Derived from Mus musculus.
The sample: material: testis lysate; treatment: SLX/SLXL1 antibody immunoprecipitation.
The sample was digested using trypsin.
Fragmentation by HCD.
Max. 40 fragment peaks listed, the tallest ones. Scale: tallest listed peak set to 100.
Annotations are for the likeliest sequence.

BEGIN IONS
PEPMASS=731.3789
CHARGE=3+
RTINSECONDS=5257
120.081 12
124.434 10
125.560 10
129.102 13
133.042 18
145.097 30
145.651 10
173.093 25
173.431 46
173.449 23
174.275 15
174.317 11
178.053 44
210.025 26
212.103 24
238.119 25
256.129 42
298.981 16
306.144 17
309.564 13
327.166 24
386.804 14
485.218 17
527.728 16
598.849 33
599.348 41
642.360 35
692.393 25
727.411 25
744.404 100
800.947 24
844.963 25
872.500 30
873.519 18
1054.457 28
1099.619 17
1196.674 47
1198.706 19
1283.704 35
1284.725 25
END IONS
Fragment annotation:
* 744.404 = y6
* 872.500 = y7 +K
* 1099.619 = y9 +NL
* 1196.674 = y10 +P
* 598.849 = y10^2+
* 1283.704 = y11 +S
* 642.360 = y11^2+
* 727.411 = y13^2+ +AV
* 800.947 = y14^2+ +F
* 173.093 = b2 +AT
* 129.102 = y1-H2O
* 256.129 = b3-H2O
* 327.166 = b4-H2O
* 145.097 = a2
* 212.103 = int PN
* 306.144 = int SFA
* 485.218 = int PMQQ
* 120.081 = immonium F
* 133.042 = immonium C(cam)
* 599.348 = y10^2+ isotope
Call: ATTAC[Carbamidomethyl]SFAVSPNLKPMQQIK
Reliability: 90%
Other possibilities: none in contention
Calculated mass: 2191.1129 Da; Share of listed intensity explained: 59%; Cleavages seen: 8 of 19; Precursor neutral mass: 2191.115 Da; Residues the ladder does not order: A1-T2, T3-S6, A8-V9, N12-L13, P15-K20